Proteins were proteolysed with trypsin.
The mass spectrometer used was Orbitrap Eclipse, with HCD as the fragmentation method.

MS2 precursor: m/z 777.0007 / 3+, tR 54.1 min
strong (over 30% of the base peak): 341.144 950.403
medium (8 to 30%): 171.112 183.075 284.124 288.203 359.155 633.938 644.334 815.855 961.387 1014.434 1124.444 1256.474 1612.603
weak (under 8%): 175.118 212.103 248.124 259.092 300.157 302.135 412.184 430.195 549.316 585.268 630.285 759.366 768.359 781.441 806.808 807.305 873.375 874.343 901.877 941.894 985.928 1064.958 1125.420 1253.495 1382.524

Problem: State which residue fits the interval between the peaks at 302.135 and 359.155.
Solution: Observed 57.020, residue mass 57.021, matched to glycine (G).

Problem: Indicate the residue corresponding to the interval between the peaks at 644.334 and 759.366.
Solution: With a residue mass of 115.027, aspartate (D) matches the gap of 115.032.

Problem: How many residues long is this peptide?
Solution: It has 23 residues.

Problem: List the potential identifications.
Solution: (+42.01)-SATGAPGDAQGDNDRDDPSGDLR
Probability: 0.99

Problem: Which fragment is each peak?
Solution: 175.118 y1; 183.075 b2-H2O; 284.124 b3-H2O; 288.203 y2; 302.135 b3; 341.144 b4-H2O; 359.155 b4; 412.184 b5-H2O; 430.195 b5; 630.285 y11 2+; 644.334 y6; 759.366 y7; 815.855 y15 2+; 873.375 y16 2+; 901.877 y17 2+; 941.894 y18-NH3 2+; 950.403 y18 2+; 985.928 y19 2+; 1014.434 y20 2+; 1064.958 y21 2+

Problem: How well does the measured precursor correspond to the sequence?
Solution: The calculated m/z comes out at 777.0023, for an error of -2.0 ppm.

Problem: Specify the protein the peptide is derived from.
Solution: Acyl-coenzyme A thioesterase 8 (LOC100761464, A0A8C2QIH6), residues 2 to 24; it is shared, with other genes numbering 1.

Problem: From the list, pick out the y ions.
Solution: y1, y2, y6, y7, y11, y15, y16, y17, y18, y19, y20 and y21.

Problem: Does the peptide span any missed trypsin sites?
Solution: The missed-cleavage count is 1, with no cut after R15.